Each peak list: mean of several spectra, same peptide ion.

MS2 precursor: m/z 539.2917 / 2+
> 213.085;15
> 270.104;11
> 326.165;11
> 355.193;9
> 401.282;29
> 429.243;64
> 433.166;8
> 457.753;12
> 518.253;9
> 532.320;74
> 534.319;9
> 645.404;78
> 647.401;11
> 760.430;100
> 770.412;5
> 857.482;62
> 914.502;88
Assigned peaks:
401.28 → y3 +LLR
532.32 → y4 +M
645.40 → y5 +L
760.43 → y6 +D
857.48 → y7 +P
429.24 → y7 2+
914.50 → y8 +G
457.75 → y8 2+
433.17 → b4
213.09 → int. PD
270.10 → int. GPD
326.17 → int. PDL
Ranked matches:
1) YGPDLMLLR 0.99
Mods: none | Elemental formula: C49H80N12O13S | Calculated mass: 1076.5689 Da | Explained intensity: 93% | Taxon: Zea mays

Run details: Sample from Zea mays. Fragmentation: CID.